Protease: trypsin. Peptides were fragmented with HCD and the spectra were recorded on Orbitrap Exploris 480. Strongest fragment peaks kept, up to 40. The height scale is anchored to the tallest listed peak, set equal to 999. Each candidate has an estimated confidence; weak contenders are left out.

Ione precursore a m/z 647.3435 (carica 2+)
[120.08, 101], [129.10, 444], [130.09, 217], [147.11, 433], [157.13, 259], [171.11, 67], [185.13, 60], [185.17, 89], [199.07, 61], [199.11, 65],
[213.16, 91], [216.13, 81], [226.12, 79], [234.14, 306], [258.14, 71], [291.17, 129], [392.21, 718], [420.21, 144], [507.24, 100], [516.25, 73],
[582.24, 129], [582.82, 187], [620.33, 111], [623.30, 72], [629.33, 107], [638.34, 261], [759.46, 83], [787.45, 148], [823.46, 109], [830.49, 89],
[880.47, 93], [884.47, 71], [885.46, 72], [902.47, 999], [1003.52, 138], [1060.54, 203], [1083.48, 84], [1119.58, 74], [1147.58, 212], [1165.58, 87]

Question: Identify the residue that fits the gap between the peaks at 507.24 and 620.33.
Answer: The match is leucine or isoleucine (L/I): gap 113.09, residue mass 113.08.

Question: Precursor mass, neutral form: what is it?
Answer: A neutral mass of 1292.672 Da follows from (m/z − 1.00728) × 2.

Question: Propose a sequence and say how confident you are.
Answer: EGARFIIDTGSK
Probability correct: 99%

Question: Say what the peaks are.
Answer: b8 (902.47); y4 (392.21); y1-H2O (129.10); y1 (147.11); y2 (234.14); precursor-H2O^2 (638.34); y1-NH3 (130.09); b11 (1147.58); b10 (1060.54); y11^2 (582.82); b7 (787.45); b9 (1003.52); y3 (291.17); y6 (620.33); F immonium (120.08); y5 (507.24); y8 (880.47); a7 (759.46); y2-H2O (216.13); a11 (1119.58); b8-H2O (884.47)

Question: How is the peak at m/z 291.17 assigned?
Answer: m/z 291.17 is labelled y3, which refers to the last 3 residues (GSK), charge 1+.

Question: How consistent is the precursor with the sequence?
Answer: With a calculated m/z of 647.3435, the error comes to 0.0 ppm.

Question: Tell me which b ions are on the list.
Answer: b7, b8, b9, b10 and b11.

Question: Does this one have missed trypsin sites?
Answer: 1 (after R4).